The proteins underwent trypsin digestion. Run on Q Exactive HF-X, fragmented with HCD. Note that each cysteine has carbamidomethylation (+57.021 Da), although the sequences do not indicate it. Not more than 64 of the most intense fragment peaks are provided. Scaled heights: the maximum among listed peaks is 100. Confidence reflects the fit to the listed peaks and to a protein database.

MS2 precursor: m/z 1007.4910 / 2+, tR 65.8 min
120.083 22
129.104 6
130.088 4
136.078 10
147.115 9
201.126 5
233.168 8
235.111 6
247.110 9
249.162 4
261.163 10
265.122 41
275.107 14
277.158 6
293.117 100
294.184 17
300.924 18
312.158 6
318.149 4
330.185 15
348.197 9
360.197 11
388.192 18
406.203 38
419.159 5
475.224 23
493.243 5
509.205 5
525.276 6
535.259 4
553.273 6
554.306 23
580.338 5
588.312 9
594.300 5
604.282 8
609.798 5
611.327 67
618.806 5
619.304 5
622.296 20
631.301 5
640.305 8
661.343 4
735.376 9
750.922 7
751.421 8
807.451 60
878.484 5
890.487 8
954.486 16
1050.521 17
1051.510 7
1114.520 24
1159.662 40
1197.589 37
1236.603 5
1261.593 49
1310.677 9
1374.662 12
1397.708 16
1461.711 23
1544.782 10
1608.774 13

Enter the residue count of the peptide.
Residue count: 16.

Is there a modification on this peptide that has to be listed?
Yes. Reportable: oxidation on M9.

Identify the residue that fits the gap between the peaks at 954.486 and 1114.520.
Gap 160.034: cysteine (C) with carbamidomethylation, residue mass 160.031.

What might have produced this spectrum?
#1 EYIFSIFCM[Oxidation]PVGPYFK (0.99)

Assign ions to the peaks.
147.115 is y1; 294.184 is y2; 554.306 is y4; 611.327 is y5; 807.451 is y7; 954.486 is y8; 1114.520 is y9; 1261.593 is y10; 631.301 is y10++; 1461.711 is y12; 1608.774 is y13; 293.117 is b2; 406.203 is b3; 553.273 is b4; 640.305 is b5; 129.104 is y1-H2O; 130.088 is y1-NH3; 277.158 is y2-NH3; 594.300 is y5-NH3; 890.487 is y8-CH4SO; 1050.521 is y9-CH4SO; 1197.589 is y10-CH4SO; 1310.677 is y11-CH4SO; 1397.708 is y12-CH4SO; 1544.782 is y13-CH4SO; 275.107 is b2-H2O; 388.192 is b3-H2O; 535.259 is b4-H2O; 622.296 is b5-H2O; 735.376 is b6-H2O; 265.122 is a2; 525.276 is a4; 201.126 is internal SI; 233.168 is internal IF-CO; 235.111 is internal FS; 261.163 is internal IF; 318.149 is internal GPY; 330.185 is internal IFS-H2O; 348.197 is internal IFS; 661.343 is internal PVGPYF; 120.083 is F immonium; 136.078 is Y immonium

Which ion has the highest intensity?
m/z 293.117 represents b2, namely the first 2 residues (EY), charge 1+.

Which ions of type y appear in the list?
y1, y2, y4, y5, y7, y8, y9, y10, y12 and y13.